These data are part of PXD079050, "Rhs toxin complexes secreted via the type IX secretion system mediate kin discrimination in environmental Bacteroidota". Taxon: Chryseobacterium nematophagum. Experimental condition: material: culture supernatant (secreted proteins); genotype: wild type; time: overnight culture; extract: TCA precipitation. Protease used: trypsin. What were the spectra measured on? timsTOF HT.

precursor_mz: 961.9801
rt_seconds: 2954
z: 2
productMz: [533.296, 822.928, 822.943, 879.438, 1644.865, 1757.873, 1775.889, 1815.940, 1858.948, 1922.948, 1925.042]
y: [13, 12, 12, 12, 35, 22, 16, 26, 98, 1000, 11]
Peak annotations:
1922.948,parent
1644.865,y14
1757.873,b15
822.928,y14^2+
879.438,b15^2+
Proposed sequence: YDNRPSLFM[Oxidation]LGVGYKF, possible, 60%